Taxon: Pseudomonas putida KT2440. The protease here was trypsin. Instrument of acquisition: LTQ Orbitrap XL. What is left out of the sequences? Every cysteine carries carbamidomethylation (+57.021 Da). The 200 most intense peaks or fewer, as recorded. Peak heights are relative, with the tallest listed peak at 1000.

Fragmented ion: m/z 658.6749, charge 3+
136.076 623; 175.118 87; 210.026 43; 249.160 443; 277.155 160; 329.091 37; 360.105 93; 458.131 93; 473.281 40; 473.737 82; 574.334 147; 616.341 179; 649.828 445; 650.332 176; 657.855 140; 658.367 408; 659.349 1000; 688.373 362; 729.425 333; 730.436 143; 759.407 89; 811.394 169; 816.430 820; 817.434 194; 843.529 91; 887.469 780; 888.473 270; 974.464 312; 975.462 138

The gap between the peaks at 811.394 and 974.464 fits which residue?
The interval measures 163.070 and matches tyrosine (Y), residue mass 163.063.

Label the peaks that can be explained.
136.076 imm(Y), 175.118 y1, 249.160 a2, 277.155 b2, 473.281 y4, 574.334 y5, 688.373 y6, 759.407 y7, 811.394 b6, 816.430 y8, 817.434 y8 M+1, 887.469 y9, 888.473 y9 M+1, 974.464 b7, 975.462 b7 M+1

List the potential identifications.
LYYKDQYLAGANTQVAR, probability 99%

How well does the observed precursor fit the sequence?
+1.1 ppm, based on a calculated m/z of 658.6742.